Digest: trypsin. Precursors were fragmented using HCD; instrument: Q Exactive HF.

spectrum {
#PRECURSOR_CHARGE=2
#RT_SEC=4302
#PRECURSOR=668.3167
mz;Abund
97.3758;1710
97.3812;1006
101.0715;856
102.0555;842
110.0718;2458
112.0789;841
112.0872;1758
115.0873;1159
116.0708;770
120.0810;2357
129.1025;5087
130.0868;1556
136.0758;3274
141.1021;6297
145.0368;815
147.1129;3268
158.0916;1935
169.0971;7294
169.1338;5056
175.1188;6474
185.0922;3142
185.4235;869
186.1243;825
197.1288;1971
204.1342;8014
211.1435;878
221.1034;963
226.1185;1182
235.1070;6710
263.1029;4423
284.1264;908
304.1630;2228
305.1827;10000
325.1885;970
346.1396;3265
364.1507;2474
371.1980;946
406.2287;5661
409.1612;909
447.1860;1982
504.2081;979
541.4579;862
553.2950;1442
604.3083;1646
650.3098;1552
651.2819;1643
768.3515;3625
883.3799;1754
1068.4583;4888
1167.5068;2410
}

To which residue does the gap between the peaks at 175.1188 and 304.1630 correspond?
The distance between the peaks is 129.0442, which fits the residue mass of glutamate (E), 129.0426.

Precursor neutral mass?
The calculation (m/z − 1.00728) × 2 returns 1334.619 Da.

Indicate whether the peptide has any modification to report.
No.

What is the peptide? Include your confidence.
APVGQDTFSEER (99%)

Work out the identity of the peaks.
175.12  y1
304.16  y2
768.35  y6
883.38  y7
1068.46  y9
169.10  b2
325.19  b4
158.09  y1-NH3
141.10  a2
346.14  internal-DTF-H2O
364.15  internal-DTF
101.07  imm(Q)
102.06  imm(E)
112.09  imm(R-NH3)
120.08  imm(F)